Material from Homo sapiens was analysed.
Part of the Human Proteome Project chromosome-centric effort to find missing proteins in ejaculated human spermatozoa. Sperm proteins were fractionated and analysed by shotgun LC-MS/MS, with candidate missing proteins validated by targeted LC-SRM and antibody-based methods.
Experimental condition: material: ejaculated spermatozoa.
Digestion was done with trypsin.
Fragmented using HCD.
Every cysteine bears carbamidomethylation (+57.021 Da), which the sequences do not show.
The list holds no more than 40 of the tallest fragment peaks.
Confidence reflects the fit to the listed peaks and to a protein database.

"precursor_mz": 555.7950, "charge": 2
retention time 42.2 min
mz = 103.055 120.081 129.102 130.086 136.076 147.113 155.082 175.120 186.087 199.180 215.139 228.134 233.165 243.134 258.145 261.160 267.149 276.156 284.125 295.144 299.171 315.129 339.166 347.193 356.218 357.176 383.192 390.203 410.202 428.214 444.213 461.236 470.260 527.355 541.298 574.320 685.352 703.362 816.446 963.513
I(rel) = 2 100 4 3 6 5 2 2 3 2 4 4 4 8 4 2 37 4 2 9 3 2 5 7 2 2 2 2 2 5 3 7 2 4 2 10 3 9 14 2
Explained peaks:
147.113 y1 +K
276.156 y2 +E
347.193 y3 +A
461.236 y4 +N
574.320 y5 +L
703.362 y6 +E
816.446 y7 +L
963.513 y8 +F
295.144 b2 +FF
129.102 y1-H2O
130.086 y1-NH3
258.145 y2-H2O
444.213 y4-NH3
685.352 y6-H2O
267.149 a2
186.087 NA internal
215.139 LE-CO internal
228.134 LN internal
233.165 FL-CO internal
243.134 LE internal
261.160 FL internal
299.171 LNA internal
315.129 NAE internal
339.166 ELN-H2O internal
356.218 LEL internal
357.176 ELN internal
390.203 FLE internal
428.214 ELNA internal
470.260 LELN internal
120.081 F immonium
Assignment: FFLELNAEK
Match confidence: high
Close rivals: none found
Modified residues: none
Formula: C53H79N11O15
Monoisotopic mass: 1109.5757 Da
Mass error: -0.2 ppm
Matched intensity: 92%
Bonds covered: 8 of 8
Organism: Homo sapiens
Precursor neutral mass: 1109.575 Da